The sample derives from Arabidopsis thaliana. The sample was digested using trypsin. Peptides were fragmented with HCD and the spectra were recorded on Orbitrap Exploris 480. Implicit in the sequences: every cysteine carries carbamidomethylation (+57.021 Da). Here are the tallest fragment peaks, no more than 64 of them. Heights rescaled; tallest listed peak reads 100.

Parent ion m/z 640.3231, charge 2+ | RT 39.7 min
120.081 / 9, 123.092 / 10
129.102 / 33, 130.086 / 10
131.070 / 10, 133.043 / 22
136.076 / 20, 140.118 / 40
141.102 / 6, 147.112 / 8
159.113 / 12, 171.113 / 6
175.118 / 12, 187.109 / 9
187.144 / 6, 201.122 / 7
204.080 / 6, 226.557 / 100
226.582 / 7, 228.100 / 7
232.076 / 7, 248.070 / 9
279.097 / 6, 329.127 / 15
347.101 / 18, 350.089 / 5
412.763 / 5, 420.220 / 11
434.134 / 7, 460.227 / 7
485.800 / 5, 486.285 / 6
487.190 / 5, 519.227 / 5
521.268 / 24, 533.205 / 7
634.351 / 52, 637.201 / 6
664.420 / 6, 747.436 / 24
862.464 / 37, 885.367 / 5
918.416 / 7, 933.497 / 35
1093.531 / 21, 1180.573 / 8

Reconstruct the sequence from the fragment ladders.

Precursor (2+) at m/z 640.3231: neutral mass 1278.632 Da.

y series, C-terminal residue first, counted from water plus a proton (19.018):
y1 175.118: +156.100 = R
y? 420.220: +245.102 = tentatively M + N, order unknown
y? 521.268: +101.048 = T
y? 634.351: +113.083 = L/I
y? 747.436: +113.085 = L/I
y? 862.464: +115.028 = D
y? 933.497: +71.033 = A
y? 1093.531: +160.034 = C(+57.02)
y? 1180.573: +87.042 = S
From the end of the y ladder to the whole peptide (MH+): 99.07 = V

b series read N-terminus first; origin at a proton (1.007):
b2 187.109: +186.102 = tentatively S + V, order unknown
b? 533.205: +346.096 = tentatively C(+57.02) + W, order unknown

Putting the steps together: VSCADLLT<gap 245.102>R. This is not a full sequence. Each L may be isoleucine.

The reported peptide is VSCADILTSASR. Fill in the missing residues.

The gap of 245.102 is SAS, calculated 245.101.
Total: 1278.624 Da calculated, 1278.632 Da from the precursor.

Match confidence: fairly confident, 90%
Labelled peaks: y1 at 175.118, y4 at 420.220, y5 at 521.268, y6 at 634.351, y7 at 747.436, y8 at 862.464, y9 at 933.497, y10 at 1093.531, y11 at 1180.573, b2 at 187.109, b5 at 533.205, b3-H2O at 329.127, a2 at 159.113, int. CAD at 347.101, int. SCAD at 434.134, C(cam) immonium at 133.043